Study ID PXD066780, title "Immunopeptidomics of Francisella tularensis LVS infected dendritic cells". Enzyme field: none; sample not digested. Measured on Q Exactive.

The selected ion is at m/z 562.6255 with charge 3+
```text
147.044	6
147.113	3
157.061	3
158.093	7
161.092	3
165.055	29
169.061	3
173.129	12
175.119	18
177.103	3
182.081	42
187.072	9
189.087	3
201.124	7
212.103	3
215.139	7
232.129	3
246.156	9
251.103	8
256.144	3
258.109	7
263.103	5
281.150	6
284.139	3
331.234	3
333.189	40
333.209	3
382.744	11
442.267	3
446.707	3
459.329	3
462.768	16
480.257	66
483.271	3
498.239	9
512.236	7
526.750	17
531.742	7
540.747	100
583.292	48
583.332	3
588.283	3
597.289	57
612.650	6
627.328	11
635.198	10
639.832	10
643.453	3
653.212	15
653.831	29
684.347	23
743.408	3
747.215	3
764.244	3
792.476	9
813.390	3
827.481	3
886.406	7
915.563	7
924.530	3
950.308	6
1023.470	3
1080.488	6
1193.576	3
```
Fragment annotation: 182.081 is y1 | 281.150 is y2 | 189.087 is b2 | 886.406 is b8 | 1023.470 is b9 | 512.236 is b9 2+ | 1080.488 is b10 | 540.747 is b10 2+ | 1193.576 is b11 | 597.289 is b11 2+ | 653.831 is b12 2+ | 258.109 is b3-H2O | 531.742 is b10-H2O 2+ | 588.283 is b11-H2O 2+ | 161.092 is a2
Likeliest peptide: TSSYYRGAHGIIVVY - confident
Modifications: none; Elemental formula: C78H116N20O22; Calculated monoisotopic mass: 1684.8573 Da; Explained intensity: 37%; Cleavages seen: 8 of 14; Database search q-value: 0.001; Neutral mass: 1684.855 Da